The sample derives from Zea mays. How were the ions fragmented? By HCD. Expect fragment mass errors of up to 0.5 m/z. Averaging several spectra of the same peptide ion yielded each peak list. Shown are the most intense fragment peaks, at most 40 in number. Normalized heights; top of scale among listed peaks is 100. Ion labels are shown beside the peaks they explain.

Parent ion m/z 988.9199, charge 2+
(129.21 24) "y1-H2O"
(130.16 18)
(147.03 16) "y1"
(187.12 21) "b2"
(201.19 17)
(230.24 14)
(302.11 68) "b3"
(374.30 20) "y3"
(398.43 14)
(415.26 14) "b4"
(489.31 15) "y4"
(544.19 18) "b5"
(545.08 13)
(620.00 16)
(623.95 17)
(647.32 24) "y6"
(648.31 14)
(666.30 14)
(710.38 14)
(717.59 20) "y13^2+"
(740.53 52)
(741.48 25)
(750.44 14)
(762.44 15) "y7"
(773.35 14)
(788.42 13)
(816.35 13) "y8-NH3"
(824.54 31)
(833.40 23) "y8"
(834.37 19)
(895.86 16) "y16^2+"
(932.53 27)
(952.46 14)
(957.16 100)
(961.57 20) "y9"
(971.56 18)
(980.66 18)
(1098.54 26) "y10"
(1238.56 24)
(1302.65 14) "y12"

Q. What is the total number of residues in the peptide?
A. 18 residues in total.

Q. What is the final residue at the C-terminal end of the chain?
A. Lysine, written K.

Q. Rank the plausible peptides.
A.
1. DADIEMGM(+15.99)HQADASDNLK (fairly confident, 85%)
2. DADIEM(+15.99)GMHQADASDNLK (doubtful, 15%)

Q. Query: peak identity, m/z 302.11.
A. The annotation at m/z 302.11 is b3, which stands for the first 3 residues (DAD), charge 1+.

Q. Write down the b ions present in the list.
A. b2, b3, b4 and b5.

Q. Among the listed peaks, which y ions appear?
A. y1, y3, y4, y6, y7, y8, y9, y10, y12, y13 and y16.